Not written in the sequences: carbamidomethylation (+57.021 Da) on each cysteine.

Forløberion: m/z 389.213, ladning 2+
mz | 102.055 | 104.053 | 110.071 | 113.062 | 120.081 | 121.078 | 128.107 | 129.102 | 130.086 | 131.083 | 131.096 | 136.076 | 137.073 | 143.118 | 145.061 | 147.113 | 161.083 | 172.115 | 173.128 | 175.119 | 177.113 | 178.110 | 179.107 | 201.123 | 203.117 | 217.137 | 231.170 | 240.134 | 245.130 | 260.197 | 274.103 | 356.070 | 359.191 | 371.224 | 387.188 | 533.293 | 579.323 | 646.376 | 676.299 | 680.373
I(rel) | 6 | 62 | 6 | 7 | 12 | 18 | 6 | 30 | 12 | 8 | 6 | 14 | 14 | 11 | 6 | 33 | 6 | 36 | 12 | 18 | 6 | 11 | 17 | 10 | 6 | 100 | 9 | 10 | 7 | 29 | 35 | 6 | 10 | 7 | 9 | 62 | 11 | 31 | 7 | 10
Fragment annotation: 147.113 is y1 | 260.197 is y2 | 533.293 is y5 | 646.376 is y6 | 245.130 is b2 | 129.102 is y1-H2O | 130.086 is y1-NH3 | 371.224 is y3-H2O | 217.137 is a2 | 145.061 is int. SG | 173.128 is int. LS-CO | 201.123 is int. LS | 274.103 is int. SGE | 387.188 is int. LSGE | 102.055 is imm(E) | 104.053 is imm(M)
Call: MLSGEIK (good, 95%)
Modifications: none; Elemental formula: C33H60N8O11S; Theoretical neutral mass: 776.4102 Da; Explained intensity: 63%; Bond coverage: 4 of 6; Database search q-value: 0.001; Residues the ladder does not order: S3-E5

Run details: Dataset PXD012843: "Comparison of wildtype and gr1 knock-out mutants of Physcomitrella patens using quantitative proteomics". Sample origin: Physcomitrium patens. Experimental condition: material: protonema; treatment: low light; mixed genotypes: wild type background (plastid roGFP2 sensor line) and gr1 knockout. The peptides come from proteins digested with trypsin. Data were collected with HCD fragmentation on Q Exactive.